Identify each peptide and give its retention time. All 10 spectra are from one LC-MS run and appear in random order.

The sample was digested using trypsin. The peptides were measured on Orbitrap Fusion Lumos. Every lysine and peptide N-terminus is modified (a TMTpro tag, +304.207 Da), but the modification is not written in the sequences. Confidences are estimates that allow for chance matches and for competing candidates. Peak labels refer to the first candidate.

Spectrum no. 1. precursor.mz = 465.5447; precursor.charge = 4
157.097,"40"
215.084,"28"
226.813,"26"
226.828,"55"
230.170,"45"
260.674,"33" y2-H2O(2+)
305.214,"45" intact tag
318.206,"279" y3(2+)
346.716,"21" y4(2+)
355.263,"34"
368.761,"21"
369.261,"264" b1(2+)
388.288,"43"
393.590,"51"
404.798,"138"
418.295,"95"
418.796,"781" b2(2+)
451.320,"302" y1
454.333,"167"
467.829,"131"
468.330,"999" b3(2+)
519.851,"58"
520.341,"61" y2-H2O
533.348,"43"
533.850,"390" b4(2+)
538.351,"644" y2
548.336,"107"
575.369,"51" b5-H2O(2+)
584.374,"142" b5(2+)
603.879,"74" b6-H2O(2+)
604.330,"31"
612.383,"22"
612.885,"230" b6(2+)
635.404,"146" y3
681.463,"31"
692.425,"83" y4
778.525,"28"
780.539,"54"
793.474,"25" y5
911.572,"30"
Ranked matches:
1. KVVMTGPSK [99%]
Eluted at 51.8 min

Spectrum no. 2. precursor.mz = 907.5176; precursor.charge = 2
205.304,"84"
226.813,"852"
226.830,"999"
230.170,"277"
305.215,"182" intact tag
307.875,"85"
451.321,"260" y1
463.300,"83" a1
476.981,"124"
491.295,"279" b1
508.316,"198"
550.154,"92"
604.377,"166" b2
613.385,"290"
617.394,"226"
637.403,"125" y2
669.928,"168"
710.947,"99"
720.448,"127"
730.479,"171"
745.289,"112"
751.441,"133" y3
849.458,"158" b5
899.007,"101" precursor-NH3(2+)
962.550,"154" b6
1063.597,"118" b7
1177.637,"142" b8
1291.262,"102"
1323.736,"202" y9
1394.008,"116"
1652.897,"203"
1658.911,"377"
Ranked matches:
1. WLGGMLTNWK [99%]
Eluted at 90.1 min

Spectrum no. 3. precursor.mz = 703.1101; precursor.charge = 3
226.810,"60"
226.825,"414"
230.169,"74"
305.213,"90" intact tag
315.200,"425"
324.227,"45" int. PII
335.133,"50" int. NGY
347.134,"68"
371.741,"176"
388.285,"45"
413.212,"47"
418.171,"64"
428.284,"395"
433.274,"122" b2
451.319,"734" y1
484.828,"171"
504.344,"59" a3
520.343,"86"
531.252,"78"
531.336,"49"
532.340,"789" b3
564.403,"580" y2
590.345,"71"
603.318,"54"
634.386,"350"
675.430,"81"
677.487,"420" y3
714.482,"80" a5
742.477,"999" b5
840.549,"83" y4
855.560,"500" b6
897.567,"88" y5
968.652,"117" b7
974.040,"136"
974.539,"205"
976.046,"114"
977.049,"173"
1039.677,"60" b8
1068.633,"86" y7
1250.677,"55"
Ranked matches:
1. GAVPIILAGNGYLLK [99%]
Eluted at 88.5 min

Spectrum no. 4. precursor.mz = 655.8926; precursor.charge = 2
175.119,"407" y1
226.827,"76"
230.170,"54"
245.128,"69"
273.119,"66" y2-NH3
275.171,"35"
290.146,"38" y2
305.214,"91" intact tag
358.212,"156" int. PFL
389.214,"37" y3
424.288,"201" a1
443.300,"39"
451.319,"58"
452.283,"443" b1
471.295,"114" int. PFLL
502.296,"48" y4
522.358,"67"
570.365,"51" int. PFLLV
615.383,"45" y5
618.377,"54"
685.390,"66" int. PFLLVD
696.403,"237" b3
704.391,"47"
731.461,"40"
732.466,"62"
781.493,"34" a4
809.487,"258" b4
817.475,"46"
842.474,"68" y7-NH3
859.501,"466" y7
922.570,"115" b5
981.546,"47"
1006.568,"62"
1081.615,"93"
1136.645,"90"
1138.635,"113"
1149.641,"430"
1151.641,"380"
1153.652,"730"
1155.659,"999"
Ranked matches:
1. FPFLLVDR [99%]
Eluted at 89.7 min

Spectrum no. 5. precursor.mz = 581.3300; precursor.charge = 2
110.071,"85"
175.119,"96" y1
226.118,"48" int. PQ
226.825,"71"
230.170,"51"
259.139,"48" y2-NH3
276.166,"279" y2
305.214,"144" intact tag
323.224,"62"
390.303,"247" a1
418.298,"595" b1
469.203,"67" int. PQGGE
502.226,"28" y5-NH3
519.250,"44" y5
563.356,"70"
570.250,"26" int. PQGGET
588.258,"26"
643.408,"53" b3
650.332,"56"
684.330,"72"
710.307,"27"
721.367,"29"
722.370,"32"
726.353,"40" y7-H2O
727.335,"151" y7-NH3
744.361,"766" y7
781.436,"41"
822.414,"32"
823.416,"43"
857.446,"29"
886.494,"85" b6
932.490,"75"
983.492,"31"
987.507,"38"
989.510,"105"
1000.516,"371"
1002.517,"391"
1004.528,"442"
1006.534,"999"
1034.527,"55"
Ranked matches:
1. IPQGGETR [95%]
Eluted at 36.7 min

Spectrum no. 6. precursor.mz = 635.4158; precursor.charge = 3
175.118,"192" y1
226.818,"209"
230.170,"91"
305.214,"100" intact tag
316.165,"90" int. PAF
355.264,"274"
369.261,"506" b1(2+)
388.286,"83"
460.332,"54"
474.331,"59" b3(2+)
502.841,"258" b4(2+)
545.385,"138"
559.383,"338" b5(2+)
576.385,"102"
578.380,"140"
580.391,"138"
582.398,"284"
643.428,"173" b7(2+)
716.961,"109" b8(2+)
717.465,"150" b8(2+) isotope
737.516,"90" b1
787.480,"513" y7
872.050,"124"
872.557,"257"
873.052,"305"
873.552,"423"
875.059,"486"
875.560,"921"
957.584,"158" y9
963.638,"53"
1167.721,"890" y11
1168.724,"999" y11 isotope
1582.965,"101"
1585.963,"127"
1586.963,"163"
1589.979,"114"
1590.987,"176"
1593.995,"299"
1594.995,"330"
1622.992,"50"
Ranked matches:
1. KPLGIPAFLAIR [99%]
Eluted at 85.8 min

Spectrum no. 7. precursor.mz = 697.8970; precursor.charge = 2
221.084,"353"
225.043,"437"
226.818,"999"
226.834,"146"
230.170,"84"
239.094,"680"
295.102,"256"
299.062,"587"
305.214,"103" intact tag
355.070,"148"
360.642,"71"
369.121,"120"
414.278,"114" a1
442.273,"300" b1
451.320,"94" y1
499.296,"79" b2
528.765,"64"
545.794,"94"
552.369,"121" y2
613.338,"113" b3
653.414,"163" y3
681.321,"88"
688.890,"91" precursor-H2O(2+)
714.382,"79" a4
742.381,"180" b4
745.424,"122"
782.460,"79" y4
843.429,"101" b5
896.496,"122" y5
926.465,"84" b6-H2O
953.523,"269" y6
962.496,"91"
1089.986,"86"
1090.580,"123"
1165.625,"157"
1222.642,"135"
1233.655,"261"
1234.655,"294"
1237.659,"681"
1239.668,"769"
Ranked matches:
1. HGNETTK [99%]
Eluted at 24.5 min

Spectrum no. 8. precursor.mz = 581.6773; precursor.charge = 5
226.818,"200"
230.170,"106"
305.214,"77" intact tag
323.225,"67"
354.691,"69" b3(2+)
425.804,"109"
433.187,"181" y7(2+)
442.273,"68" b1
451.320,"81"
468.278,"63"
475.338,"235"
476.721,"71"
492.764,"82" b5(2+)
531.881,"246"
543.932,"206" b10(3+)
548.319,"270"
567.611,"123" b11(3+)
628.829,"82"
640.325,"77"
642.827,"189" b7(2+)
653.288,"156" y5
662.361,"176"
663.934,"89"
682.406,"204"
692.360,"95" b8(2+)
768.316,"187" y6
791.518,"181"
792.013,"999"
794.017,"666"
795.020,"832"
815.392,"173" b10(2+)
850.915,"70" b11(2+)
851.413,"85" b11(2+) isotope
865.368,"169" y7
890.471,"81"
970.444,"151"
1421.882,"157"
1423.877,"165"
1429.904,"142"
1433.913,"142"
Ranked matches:
1. HHEYLYHVMDAPEIPDAEYDR [99%]
Apparently also in the isolation window: YGDGGTDINPLYR/3 at m/z 582.30, with 548.32: y4 | 640.33: b3 | 662.36: y5 | 890.47: y7 | 970.44: b7
Eluted at 61.4 min

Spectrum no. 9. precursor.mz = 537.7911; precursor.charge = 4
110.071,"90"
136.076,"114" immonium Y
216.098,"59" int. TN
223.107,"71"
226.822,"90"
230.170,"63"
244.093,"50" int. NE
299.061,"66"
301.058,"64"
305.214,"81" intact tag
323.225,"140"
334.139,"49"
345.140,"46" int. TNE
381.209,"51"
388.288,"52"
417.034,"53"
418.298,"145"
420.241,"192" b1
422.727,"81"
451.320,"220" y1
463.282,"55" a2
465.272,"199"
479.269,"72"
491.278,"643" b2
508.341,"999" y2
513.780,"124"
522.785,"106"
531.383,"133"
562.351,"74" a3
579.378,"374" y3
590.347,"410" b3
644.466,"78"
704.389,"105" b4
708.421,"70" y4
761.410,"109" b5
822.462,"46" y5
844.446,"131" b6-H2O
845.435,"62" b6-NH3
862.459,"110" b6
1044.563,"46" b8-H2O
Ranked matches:
1. DAVNGTISYTNEAGK [99%]
Eluted at 53.9 min

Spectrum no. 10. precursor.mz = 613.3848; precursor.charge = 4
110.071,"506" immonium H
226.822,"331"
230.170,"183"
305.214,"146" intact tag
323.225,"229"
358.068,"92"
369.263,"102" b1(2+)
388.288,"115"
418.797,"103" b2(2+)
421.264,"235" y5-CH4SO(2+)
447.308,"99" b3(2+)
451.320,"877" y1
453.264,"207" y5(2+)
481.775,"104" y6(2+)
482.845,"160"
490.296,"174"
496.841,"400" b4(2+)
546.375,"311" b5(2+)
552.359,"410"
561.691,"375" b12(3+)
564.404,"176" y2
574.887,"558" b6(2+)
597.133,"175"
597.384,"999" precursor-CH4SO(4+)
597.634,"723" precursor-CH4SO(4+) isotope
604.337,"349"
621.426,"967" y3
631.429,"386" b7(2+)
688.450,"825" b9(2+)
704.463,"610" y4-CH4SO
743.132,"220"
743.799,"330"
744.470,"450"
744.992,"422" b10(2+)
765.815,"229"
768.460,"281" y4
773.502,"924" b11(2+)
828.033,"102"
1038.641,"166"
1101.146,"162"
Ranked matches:
1. KVGVVGIGGLGHM[Oxidation]GIK [99%]
Eluted at 64.3 min